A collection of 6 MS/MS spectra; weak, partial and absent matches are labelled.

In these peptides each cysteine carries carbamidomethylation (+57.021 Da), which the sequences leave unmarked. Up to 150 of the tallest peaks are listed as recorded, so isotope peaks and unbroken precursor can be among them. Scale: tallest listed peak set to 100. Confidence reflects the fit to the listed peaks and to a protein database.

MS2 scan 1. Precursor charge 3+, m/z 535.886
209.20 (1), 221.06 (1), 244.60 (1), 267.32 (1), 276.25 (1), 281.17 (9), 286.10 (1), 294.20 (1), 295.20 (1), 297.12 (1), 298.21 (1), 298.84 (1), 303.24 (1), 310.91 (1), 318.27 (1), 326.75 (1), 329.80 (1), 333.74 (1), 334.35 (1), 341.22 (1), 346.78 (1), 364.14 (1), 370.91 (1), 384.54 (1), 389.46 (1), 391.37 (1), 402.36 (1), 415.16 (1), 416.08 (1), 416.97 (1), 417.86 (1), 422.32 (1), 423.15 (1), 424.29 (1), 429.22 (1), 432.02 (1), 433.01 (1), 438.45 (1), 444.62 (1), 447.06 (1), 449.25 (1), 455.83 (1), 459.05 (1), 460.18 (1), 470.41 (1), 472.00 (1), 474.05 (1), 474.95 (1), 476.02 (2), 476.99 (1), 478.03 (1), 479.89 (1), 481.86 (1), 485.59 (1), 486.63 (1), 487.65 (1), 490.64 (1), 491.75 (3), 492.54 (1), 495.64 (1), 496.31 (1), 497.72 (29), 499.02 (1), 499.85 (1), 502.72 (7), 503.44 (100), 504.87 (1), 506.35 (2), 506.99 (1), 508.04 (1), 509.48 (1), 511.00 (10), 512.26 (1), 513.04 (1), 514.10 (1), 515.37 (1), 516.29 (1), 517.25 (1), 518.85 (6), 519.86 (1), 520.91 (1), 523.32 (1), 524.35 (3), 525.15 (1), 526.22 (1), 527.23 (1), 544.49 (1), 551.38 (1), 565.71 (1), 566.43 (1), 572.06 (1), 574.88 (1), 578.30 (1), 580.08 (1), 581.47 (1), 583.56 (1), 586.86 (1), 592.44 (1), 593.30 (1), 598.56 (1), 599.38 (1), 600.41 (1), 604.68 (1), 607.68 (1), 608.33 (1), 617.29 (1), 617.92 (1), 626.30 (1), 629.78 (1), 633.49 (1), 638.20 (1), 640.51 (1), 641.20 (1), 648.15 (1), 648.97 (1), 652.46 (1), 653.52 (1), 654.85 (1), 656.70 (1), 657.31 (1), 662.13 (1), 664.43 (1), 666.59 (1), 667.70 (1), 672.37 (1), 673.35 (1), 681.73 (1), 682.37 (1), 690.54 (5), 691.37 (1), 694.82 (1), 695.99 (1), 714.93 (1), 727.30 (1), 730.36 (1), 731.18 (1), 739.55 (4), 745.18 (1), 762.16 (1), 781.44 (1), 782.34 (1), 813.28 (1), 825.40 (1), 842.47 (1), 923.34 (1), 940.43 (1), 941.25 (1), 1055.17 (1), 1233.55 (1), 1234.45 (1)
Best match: KDGNNS(+79.97)EDDEFKK
Probability correct: 90%
Theoretical neutral mass: 1604.6356 Da
Share of listed intensity explained: 52%
Cleavages seen: 1 of 12
Ions assigned: 503.44 is prec-H3PO4+++, 511.00 is b_5-H2O+, 690.54 is y_12-H3PO4++, 739.55 is y_12++

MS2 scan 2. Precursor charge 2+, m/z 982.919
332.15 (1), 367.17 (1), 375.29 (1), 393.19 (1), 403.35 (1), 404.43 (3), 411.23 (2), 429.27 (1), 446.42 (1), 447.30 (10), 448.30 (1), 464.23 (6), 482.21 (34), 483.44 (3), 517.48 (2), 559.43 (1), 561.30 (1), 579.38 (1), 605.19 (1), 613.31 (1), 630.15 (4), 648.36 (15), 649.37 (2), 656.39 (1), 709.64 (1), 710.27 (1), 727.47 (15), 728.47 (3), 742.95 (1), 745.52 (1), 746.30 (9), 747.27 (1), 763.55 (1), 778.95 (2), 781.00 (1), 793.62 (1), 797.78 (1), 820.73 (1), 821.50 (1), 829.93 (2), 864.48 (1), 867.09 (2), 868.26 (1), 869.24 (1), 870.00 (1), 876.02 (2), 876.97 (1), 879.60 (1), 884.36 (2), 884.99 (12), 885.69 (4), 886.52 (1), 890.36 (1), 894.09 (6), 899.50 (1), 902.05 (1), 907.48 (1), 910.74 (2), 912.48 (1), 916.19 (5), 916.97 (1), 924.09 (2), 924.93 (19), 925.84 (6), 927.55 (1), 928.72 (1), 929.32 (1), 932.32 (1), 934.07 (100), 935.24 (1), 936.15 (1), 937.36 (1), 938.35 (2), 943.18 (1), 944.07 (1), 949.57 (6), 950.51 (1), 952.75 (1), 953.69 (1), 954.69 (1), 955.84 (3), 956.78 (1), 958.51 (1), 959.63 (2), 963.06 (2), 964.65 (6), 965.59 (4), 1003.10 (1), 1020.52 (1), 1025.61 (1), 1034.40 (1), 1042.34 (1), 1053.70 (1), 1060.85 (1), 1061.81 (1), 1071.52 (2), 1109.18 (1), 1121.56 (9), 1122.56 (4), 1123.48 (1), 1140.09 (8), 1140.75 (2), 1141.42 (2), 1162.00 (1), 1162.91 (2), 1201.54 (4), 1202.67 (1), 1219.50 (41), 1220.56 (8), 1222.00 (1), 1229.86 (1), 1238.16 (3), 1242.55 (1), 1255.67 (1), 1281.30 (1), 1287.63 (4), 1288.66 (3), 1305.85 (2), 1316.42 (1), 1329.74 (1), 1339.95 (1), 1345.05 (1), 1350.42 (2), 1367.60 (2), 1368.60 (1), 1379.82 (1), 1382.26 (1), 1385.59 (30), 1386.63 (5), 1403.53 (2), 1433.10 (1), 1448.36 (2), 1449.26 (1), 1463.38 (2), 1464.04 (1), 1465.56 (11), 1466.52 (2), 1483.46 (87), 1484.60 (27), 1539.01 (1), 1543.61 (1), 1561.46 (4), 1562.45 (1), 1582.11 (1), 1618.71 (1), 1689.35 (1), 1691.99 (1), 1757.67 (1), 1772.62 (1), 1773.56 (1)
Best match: AHGTDPS(+79.97)PPMS(+79.97)PILGATR
Probability correct: 99%
Theoretical neutral mass: 1963.8264 Da
Share of listed intensity explained: 66%
Cleavages seen: 6 of 17
Ions assigned: 404.43 is y_4+, 482.21 is b_5+, 630.15 is y_6+, 648.36 is b_7-H3PO4+, 649.37 is b_7-H3PO4+ M+1, 727.47 is y_7+, 728.47 is y_7+ M+1, 746.30 is b_7+, 747.27 is b_7+ M+1, 829.93 is y_16-H3PO4++, 934.07 is prec-H3PO4++, 1071.52 is b_10+, 1121.56 is y_11-H3PO4+, 1140.09 is b_11-H3PO4+, 1201.54 is y_11-H2O+, 1202.67 is y_11-H2O+ M+1, 1219.50 is y_11+, 1220.56 is y_11+ M+1, 1238.16 is b_11+, 1385.59 is y_13-H3PO4+, 1463.38 is b_14-H3PO4+, 1465.56 is y_13-H2O+, 1483.46 is y_13+, 1484.60 is y_13+ M+1, 1561.46 is b_14+, 1562.45 is b_14+ M+1

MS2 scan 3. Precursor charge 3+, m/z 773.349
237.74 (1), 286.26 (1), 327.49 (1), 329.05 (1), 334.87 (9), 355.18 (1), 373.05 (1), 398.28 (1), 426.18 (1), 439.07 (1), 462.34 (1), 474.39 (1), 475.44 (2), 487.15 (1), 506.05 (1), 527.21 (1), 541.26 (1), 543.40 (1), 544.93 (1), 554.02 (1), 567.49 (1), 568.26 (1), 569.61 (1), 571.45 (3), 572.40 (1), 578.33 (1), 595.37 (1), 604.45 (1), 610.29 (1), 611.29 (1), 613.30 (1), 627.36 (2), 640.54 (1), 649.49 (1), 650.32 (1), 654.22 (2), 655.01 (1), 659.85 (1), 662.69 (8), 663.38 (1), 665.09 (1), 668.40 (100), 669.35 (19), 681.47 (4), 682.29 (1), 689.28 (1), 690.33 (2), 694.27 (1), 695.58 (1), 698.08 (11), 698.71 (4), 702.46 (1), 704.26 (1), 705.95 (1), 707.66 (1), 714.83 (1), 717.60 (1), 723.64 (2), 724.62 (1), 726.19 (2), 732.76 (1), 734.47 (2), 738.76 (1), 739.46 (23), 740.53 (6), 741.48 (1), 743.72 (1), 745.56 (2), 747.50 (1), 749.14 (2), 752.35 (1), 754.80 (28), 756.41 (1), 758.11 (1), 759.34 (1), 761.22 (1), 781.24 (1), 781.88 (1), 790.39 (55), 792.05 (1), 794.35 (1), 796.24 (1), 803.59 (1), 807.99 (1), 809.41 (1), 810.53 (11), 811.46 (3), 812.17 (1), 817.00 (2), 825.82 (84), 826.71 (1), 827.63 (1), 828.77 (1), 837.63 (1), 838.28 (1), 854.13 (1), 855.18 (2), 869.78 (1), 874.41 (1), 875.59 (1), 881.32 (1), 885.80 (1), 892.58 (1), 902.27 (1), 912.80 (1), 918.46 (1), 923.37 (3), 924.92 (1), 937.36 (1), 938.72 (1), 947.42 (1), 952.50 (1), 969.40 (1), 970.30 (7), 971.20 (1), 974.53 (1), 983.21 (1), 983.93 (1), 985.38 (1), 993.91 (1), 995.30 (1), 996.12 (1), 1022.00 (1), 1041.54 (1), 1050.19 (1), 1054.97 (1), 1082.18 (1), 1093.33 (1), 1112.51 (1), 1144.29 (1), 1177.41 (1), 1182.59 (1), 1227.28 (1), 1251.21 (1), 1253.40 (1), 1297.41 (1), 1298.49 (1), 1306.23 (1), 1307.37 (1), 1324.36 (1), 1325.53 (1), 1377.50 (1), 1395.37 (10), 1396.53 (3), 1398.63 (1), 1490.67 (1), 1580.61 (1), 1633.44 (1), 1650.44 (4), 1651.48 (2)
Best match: TVQS(+79.97)DDEDPWAAIAAPPPTTR
Probability correct: 55%
Could also be: T(+79.97)VQSDDEDPWAAIAAPPPTTR 40%
Ions assigned (best match): 334.87 is y_6++, 571.45 is y_5+, 572.40 is y_5+ M+1, 662.69 is b_11++, 668.40 is y_6+, 669.35 is y_6+ M+1, 698.71 is b_12++, 739.46 is y_7+, 740.53 is y_7+ M+1, 754.80 is b_13++, 790.39 is b_14++, 810.53 is y_8+, 811.46 is y_8+ M+1, 825.82 is b_15++, 970.30 is b_8+, 971.20 is b_8+ M+1, 1395.37 is b_12+, 1396.53 is b_12+ M+1, 1650.44 is b_15+, 1651.48 is b_15+ M+1

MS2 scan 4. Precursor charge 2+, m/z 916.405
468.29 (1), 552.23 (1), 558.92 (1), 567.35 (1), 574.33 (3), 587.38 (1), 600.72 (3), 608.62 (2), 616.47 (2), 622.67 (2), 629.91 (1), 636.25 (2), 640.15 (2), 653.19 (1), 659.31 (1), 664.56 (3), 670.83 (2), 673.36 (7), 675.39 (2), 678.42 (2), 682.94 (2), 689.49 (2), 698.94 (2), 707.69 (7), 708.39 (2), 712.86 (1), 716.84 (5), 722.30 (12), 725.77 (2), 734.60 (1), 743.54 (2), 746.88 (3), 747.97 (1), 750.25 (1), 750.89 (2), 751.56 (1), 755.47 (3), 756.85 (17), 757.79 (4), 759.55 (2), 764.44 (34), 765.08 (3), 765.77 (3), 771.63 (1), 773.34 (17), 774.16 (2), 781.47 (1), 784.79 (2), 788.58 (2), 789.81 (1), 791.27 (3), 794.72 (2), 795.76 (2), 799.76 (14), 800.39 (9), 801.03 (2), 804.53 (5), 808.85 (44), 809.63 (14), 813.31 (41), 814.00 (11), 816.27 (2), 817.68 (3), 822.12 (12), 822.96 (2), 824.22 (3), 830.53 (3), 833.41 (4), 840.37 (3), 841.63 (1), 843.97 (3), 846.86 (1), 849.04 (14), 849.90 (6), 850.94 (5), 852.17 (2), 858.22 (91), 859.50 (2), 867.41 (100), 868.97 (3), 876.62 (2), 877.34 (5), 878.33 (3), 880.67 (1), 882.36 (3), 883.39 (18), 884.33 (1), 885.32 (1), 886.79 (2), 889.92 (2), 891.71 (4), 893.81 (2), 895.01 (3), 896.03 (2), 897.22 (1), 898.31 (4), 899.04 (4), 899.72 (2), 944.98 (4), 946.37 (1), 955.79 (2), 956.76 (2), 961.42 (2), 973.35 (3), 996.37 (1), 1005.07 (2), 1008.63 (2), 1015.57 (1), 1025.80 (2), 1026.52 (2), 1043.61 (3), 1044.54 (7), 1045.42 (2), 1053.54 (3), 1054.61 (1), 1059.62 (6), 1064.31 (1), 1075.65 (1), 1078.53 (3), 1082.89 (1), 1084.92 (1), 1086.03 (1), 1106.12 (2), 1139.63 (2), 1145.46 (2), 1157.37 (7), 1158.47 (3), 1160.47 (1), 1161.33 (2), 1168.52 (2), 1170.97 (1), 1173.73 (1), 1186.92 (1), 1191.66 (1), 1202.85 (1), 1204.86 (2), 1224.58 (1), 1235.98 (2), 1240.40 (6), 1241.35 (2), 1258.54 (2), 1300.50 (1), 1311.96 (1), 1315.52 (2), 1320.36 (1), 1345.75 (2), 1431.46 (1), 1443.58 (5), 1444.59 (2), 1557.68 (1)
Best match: DGS(+79.97)MHLHDALTGQSIAV
Probability correct: 99%
Theoretical neutral mass: 1830.7972 Da
Share of listed intensity explained: 49%
Cleavages seen: 6 of 16
Ions assigned: 574.33 is y_6+, 675.39 is y_7+, 722.30 is b_13++, 756.85 is b_14-H2O++, 773.34 is b_15-H3PO4++, 808.85 is b_16-H3PO4++, 813.31 is b_15-H2O++, 840.37 is b_7-H2O+, 849.04 is b_16-H2O++, 858.22 is b_7+, 867.41 is prec-H3PO4++, 973.35 is b_8+, 1157.37 is b_10+, 1158.47 is b_10+ M+1, 1240.40 is b_11-H2O+, 1241.35 is b_11-H2O+ M+1, 1315.52 is b_12+, 1443.58 is b_13+, 1444.59 is b_13+ M+1

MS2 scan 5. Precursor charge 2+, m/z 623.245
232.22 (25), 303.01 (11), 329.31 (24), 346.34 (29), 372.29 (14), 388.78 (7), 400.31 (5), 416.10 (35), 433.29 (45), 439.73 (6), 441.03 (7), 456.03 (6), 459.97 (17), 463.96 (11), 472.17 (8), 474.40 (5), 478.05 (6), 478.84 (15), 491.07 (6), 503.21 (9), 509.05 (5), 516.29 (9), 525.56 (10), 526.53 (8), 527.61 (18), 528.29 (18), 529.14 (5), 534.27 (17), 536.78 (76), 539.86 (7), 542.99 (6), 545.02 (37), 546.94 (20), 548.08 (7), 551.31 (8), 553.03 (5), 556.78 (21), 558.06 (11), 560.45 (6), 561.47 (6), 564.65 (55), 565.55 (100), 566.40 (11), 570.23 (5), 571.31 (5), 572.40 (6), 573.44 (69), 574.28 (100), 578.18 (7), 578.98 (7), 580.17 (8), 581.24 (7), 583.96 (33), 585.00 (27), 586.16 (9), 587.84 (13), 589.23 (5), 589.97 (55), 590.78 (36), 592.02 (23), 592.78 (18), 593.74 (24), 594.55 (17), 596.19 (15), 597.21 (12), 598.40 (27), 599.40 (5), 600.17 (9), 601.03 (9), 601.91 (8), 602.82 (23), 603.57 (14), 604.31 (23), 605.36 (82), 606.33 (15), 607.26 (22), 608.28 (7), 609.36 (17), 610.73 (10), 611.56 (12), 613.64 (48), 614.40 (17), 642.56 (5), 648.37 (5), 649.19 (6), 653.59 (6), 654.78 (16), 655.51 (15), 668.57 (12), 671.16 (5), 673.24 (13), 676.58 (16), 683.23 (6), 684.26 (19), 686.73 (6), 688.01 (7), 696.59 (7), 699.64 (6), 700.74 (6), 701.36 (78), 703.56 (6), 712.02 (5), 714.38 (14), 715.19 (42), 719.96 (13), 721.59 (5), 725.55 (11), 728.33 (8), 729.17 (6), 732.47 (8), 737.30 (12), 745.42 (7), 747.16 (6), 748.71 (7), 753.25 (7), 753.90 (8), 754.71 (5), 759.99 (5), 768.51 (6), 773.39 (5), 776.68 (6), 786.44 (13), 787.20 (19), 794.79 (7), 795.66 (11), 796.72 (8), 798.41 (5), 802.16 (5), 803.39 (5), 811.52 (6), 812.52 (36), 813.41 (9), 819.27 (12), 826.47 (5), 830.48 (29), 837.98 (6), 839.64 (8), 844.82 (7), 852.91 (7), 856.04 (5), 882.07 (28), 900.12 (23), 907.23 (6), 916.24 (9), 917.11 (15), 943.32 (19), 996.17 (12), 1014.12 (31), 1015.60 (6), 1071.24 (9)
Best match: (+42.01)-MELES(+79.97)TSNGR
Probability correct: 95%
Theoretical neutral mass: 1244.4744 Da
Share of listed intensity explained: 20%
Cleavages seen: 8 of 9
Ions assigned: 232.22 is y_2+, 303.01 is b_2+, 346.34 is y_3+, 416.10 is b_3+ or y_7++, 433.29 is y_4+, 534.27 is y_5+, 536.78 is y_9++, 574.28 is prec-H3PO4++, 701.36 is y_6+, 732.47 is y_7-H3PO4+, 830.48 is y_7+, 943.32 is y_8+

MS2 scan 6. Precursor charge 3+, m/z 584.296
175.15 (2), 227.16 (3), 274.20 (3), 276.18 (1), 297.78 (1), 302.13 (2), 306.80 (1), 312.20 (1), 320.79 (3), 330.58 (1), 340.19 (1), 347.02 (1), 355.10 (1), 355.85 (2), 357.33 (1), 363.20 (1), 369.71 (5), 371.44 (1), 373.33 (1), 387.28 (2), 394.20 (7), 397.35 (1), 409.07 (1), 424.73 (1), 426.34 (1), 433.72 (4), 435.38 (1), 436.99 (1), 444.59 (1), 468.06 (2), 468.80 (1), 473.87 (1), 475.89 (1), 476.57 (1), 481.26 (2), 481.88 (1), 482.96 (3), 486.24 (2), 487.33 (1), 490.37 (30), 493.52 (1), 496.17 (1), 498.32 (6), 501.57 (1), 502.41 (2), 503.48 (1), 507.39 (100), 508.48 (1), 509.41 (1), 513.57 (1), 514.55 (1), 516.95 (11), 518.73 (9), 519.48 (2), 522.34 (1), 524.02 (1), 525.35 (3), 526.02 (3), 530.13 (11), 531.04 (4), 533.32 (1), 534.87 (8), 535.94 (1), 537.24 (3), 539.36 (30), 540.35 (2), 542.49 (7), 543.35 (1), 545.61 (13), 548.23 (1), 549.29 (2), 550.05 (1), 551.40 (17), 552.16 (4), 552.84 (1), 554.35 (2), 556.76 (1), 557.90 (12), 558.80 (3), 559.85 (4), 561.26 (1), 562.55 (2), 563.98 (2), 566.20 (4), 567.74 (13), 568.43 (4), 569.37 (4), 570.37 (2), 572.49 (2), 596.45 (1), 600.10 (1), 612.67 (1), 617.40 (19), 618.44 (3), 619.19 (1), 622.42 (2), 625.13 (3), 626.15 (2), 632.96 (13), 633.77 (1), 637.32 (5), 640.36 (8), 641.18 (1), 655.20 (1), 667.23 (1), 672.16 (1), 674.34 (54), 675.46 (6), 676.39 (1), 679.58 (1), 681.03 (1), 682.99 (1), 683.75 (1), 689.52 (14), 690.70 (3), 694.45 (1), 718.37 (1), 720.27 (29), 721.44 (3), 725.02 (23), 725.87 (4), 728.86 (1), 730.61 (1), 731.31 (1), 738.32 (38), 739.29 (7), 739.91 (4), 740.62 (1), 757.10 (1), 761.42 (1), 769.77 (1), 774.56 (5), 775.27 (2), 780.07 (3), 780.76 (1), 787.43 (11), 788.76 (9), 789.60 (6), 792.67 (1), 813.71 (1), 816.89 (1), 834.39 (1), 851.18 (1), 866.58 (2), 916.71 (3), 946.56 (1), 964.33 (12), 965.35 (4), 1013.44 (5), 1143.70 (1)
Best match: RSIS(+79.97)ITPEIGDDIVR
Probability correct: 80%
Could also be: RS(+79.97)ISITPEIGDDIVR 20%
Ions assigned (best match): 227.16 is b_2-NH3+, 274.20 is y_2+, 320.79 is b_6-H3PO4++, 394.20 is y_7++, 433.72 is b_8-H3PO4++, 482.96 is b_8++, 490.37 is b_9-H3PO4++, 507.39 is y_9++, 518.73 is b_10-H3PO4++, 539.36 is b_5-H3PO4+ or b_9++, 557.90 is y_10++, 567.74 is b_10++, 617.40 is y_5+, 618.44 is y_5+ M+1, 637.32 is b_5+, 640.36 is b_6-H3PO4+, 641.18 is b_6-H3PO4+ M+1, 674.34 is y_6+, 675.46 is y_6+ M+1, 720.27 is b_6-H2O+, 721.44 is b_6-H2O+ M+1, 738.32 is b_6+, 739.91 is b_14-H3PO4++, 787.43 is y_7+, 788.76 is b_14++ or y_14-H2O++, 964.33 is b_8+, 965.35 is b_8+ M+1, 1013.44 is y_9+

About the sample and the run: Sample: Arabidopsis thaliana. The proteins underwent trypsin digestion. What were the spectra measured on? LTQ Orbitrap. MS2 resolution: low (0.5 m/z tolerance).